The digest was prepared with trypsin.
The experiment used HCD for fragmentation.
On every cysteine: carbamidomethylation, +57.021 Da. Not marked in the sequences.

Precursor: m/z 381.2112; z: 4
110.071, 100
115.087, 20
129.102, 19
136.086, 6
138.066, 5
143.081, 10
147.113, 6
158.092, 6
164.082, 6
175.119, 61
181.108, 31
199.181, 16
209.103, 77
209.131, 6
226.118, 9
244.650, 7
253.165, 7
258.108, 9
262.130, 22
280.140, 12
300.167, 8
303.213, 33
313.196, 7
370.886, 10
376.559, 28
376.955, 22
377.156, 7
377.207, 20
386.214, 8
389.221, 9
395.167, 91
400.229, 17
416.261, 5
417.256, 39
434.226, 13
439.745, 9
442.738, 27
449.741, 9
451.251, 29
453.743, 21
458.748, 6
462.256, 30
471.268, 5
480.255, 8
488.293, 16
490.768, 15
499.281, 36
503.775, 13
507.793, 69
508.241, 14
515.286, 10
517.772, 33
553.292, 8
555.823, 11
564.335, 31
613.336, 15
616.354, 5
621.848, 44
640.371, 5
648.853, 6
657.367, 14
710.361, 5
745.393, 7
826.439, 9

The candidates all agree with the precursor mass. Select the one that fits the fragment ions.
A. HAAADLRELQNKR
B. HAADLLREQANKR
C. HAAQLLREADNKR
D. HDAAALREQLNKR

Answer: B
Matched b and y ion counts: 10 for A, 22 for B, 10 for C and 9 for D.

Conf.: 0.99
Peak labels:
- y1, 175.119
- y2, 303.213
- y3, 417.256
- y3++, 209.131
- y4, 488.293
- y4++, 244.650
- y5, 616.354
- y6, 745.393
- y7++, 451.251
- y8++, 507.793
- y9++, 564.335
- y9+++, 376.559
- y10++, 621.848
- y11++, 657.367
- y12+++, 462.256
- b2, 209.103
- b3, 280.140
- b4, 395.167
- b7++, 389.221
- b8++, 453.743
- b9++, 517.772
- b10++, 553.292
- y1-NH3, 158.092
- y3-NH3, 400.229
- y4-NH3, 471.268
- y5-NH3++, 300.167
- y7-NH3++, 442.738
- y8-NH3++, 499.281
- y9-NH3++, 555.823
- y10-NH3++, 613.336
- y11-NH3++, 648.853
- b3-H2O, 262.130
- b4-H2O, 377.156
- a2, 181.108
- prec-NH3++++, 376.955
- int. AA-CO, 115.087
- int. AA, 143.081
- int. EQ, 258.108
- immonium H, 110.071
- prec-NH3++++ M+1, 377.207